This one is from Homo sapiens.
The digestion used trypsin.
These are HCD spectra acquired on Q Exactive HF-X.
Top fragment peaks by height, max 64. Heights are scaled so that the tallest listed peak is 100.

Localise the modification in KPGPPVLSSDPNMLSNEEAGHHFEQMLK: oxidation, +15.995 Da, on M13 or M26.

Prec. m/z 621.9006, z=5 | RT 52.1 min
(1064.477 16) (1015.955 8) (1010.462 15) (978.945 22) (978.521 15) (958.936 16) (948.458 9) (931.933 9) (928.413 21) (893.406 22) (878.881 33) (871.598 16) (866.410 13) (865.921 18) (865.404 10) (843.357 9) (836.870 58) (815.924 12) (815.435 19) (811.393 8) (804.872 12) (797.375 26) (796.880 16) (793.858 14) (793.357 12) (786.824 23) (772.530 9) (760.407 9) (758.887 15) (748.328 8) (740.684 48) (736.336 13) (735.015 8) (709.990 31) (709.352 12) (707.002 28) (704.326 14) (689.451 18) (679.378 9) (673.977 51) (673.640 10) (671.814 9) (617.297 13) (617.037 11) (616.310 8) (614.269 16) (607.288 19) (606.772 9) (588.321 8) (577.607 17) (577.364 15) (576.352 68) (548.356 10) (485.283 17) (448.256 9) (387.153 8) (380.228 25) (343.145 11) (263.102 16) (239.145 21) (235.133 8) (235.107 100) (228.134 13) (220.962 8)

Modification site M26, peptide KPGPPVLSSDPNMLSNEEAGHHFEQM(+15.99)LK. The evidence from y10++ at 607.288, y14++ at 836.870 and y15++ at 893.406 fits M26 and not M13.

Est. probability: 0.99
Peak labels:
811.39: y6
948.46: y7
607.29: y10++
671.81: y11++
736.34: y12++
793.36: y13++
836.87: y14++
893.41: y15++
958.94: y16++
1015.96: y17++
1064.48: y18++
709.99: y18+++
748.33: y19+++
380.23: b4
239.15: b5++
576.35: b6
978.52: b10
804.87: y14-CH4SO++
548.36: a6
343.15: int PNM
448.26: int PGPPV
793.86: y13++ M+1